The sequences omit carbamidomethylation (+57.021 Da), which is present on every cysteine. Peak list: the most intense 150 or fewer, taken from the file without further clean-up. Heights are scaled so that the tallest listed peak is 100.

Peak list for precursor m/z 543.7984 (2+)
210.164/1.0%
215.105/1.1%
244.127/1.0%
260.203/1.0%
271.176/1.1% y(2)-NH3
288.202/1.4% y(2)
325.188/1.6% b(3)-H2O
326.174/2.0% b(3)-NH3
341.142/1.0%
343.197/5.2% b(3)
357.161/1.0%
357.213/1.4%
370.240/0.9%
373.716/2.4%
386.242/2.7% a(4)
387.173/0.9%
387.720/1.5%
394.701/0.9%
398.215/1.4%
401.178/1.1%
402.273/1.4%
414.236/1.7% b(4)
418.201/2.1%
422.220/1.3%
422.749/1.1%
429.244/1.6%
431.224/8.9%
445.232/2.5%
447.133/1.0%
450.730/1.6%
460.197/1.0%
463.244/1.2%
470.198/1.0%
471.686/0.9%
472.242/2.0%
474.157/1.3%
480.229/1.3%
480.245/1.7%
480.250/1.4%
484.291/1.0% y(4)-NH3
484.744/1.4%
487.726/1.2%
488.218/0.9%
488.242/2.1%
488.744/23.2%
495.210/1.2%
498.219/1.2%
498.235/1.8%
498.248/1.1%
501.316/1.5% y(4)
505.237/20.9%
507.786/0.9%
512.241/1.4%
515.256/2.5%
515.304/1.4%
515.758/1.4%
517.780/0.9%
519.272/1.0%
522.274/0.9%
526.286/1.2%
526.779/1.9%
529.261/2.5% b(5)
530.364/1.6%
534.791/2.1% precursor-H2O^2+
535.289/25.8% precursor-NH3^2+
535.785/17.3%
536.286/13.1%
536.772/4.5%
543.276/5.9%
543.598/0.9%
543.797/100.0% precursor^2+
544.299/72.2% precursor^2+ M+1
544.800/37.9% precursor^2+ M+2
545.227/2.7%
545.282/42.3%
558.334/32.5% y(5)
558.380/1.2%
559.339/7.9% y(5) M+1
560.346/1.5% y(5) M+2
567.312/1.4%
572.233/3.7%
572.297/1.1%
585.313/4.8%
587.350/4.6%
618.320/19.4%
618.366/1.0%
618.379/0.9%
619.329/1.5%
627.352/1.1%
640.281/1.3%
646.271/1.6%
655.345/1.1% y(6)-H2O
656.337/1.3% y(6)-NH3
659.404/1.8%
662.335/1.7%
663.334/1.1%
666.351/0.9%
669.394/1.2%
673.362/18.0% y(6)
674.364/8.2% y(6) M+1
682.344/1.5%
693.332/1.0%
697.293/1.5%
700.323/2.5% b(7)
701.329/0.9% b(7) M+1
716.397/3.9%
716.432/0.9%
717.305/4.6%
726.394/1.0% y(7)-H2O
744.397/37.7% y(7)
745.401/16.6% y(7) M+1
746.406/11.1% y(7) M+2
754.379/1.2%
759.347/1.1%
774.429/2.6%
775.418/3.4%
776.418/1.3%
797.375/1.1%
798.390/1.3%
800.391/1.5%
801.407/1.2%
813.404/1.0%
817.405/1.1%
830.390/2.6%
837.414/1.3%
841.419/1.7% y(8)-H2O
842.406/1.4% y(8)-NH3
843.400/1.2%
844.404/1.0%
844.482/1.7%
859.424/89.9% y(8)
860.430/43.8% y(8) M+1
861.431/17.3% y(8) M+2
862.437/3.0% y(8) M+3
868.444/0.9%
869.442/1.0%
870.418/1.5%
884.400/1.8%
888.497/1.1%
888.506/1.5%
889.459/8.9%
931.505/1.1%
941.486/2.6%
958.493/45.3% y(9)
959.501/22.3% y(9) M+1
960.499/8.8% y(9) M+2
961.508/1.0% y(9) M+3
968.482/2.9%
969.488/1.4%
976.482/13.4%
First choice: KVDADGNVIR
Certainty: near certain
Formula: C45H79N15O16
Calculated monoisotopic mass: 1085.5829 Da
Intensity explained: 66%
Bond coverage: 8 of 9
Residues whose order the peaks leave open: I9-R10

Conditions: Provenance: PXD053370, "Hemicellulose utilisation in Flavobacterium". Source species: Flavobacterium sp. F52. Experimental condition: strain: DSM2064 (UW101); material: whole cells; medium: minimal A medium with xyloglucan. Peptides were produced with trypsin as the protease. Run on Orbitrap Fusion.